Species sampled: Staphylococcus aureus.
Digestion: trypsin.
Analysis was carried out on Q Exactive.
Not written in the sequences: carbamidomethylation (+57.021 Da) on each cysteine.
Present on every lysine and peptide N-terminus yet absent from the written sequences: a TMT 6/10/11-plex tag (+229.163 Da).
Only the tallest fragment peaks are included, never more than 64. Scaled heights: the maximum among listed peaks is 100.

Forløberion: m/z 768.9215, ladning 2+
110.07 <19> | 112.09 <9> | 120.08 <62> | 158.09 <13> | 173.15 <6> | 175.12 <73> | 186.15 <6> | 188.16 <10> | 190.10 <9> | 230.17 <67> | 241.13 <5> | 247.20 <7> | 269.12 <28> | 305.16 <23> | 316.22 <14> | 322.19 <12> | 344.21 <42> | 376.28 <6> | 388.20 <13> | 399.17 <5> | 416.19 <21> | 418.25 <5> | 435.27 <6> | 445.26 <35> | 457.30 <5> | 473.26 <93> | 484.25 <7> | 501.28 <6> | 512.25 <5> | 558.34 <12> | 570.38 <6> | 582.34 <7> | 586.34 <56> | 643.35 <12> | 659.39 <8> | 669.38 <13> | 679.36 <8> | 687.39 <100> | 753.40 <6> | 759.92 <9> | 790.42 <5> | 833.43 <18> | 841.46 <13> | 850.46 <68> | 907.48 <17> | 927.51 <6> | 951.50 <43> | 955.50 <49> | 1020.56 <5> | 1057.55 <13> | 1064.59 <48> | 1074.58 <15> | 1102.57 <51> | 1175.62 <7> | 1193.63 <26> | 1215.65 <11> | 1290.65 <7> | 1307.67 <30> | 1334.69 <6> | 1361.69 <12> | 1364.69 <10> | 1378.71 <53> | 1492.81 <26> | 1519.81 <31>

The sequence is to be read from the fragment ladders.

Precursor neutral mass is 1535.828 Da (m/z 768.9215, charge state 2+).

Series: y; read from: C-terminus; start: water plus a proton (19.018):
y1 175.12: +156.10 = R
y2 322.19: +147.07 = F
y3 435.27: +113.08 = L/I
y4 582.34: +147.07 = F
y6 753.40: +171.06 = possibly G + N (order not shown)
y7 850.46: +97.06 = P
y8 951.50: +101.04 = T
y9 1064.59: +113.09 = L/I
y10 1193.63: +129.04 = E
From the final y ion to the whole peptide (MH+): 343.21 = N with the terminal +229.16

We read the b series from the N-terminus, starting from a proton (1.007):
b1 344.21: +343.20 = N with the terminal +229.16
b2 473.26: +129.05 = E
b3 586.34: +113.08 = L/I
b4 687.39: +101.05 = T
b6 841.46: +154.07 = possibly G + P (order not shown)
b7 955.50: +114.04 = N
b8 1102.57: +147.07 = F
b9 1215.65: +113.08 = L/I
Subtract the last b ion from the whole peptide (MH+, less water): 303.18 = possibly F + R (order not shown)

Between the cleavages of b 841.46 and y 753.40, by the precursor mass: 57.02 = G

NEITPGNFIFR matches; calculated mass 1535.830 Da. Telling L from I takes more than these masses.

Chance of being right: 99%
Labelled peaks:
| m/z | ion |
|---|---|
| 112.09 | imm(R-NH3) |
| 120.08 | imm(F) |
| 158.09 | y1-NH3+ |
| 175.12 | y1+ |
| 230.17 | tag ion |
| 269.12 | internal PGN |
| 305.16 | y2-NH3+ |
| 316.22 | a1+ |
| 322.19 | y2+ |
| 344.21 | b1+ |
| 416.19 | internal PGNF |
| 418.25 | y3-NH3+ |
| 435.27 | y3+ |
| 445.26 | a2+ |
| 473.26 | b2+ |
| 558.34 | a3+ |
| 582.34 | y4+ |
| 586.34 | b3+ |
| 659.39 | a4+ |
| 669.38 | b4-H2O+ |
| 679.36 | y5-NH3+ |
| 687.39 | b4+ |
| 753.40 | y6+ |
| 759.92 | prec-H2O++ |
| 833.43 | y7-NH3+ |
| 841.46 | b6+ |
| 850.46 | y7+ |
| 927.51 | a7+ |
| 951.50 | y8+ |
| 955.50 | b7+ |
| 1064.59 | y9+ |
| 1074.58 | a8+ |
| 1102.57 | b8+ |
| 1175.62 | y10-H2O+ |
| 1193.63 | y10+ |
| 1215.65 | b9+ |